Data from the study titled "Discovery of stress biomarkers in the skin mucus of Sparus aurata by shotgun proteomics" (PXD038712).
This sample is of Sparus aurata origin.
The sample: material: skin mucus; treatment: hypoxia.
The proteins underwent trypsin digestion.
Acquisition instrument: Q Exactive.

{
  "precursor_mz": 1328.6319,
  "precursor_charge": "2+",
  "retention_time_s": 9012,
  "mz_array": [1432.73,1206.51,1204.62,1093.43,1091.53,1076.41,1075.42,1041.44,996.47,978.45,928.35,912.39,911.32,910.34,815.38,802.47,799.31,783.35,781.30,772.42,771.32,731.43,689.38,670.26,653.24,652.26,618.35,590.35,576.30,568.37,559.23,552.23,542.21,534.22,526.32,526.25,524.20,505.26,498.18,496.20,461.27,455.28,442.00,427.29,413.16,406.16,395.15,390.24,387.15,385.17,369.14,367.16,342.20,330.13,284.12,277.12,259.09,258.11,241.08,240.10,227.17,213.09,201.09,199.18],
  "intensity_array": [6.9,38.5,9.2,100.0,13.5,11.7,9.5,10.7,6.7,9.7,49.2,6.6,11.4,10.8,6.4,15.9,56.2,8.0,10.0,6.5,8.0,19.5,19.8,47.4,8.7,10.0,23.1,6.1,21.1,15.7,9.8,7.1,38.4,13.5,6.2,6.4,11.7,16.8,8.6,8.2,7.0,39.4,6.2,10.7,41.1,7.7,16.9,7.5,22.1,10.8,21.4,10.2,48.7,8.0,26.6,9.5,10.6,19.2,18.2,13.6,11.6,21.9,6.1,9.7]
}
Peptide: IIDILYATDEGFVIPDAEEQEEF (probable, 90%)
Precursor mass error: +0.5 ppm
Share of listed intensity explained: 55%
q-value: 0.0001
Source protein: Microtubule-associated protein RP/EB family member 1 (MAPRE1, A0A671Z0T7)
Residues: 236-258
Measured neutral mass: 2655.249 Da
Fragment matches:
a2	199.18
b2	227.17
y2-H2O	277.12
internal PDA	284.12
internal AEE	330.13
b3	342.20
internal EEQ-H2O	369.14
internal EEQ	387.15
internal ILY	390.24
y3-H2O	406.16
internal PDAE	413.16
a4	427.29
b4	455.28
internal ILYA	461.27
internal DILY	505.26
y4-H2O	534.22
internal PDAEE	542.21
y4	552.23
b5	568.37
internal PDAEEQ	670.26
b6	731.43
b7	802.47
y9-H2O	1075.42
y9-NH3	1076.41
y9	1093.43
y10	1206.51
b13-H2O	1432.73